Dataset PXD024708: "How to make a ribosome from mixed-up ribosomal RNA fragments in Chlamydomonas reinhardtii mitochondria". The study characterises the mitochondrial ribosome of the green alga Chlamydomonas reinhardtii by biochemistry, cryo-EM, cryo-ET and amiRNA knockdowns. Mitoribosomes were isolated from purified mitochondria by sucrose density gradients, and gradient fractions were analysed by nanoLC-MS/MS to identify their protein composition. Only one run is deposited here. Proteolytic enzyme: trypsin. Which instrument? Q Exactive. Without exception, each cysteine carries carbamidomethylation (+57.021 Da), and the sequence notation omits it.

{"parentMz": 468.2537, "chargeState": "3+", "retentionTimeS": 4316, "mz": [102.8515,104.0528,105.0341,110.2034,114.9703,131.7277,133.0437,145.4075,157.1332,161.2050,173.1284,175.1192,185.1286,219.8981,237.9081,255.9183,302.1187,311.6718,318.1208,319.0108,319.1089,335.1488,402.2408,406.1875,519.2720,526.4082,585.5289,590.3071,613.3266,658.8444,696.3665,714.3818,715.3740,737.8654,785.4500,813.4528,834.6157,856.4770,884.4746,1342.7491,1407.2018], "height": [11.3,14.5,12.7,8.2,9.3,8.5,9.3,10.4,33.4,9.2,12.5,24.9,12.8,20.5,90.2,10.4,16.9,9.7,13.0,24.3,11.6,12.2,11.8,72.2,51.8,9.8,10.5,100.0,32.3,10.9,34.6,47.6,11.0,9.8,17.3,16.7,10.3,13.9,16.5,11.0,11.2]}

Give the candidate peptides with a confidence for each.
  VERLDTVALACR (confidence 99%)

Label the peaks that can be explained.
y5 = 590.3071, y3 = 406.1875, y4 = 519.2720, b6 = 714.3818, b6-H2O = 696.3665, int. AL-CO = 157.1332, b5 = 613.3266, y1 = 175.1192, a7 = 785.4500, b7 = 813.4528, b8 = 884.4746, y2-NH3 = 318.1208, int. AL = 185.1286, y2 = 335.1488, Imm-C(cam) = 133.0437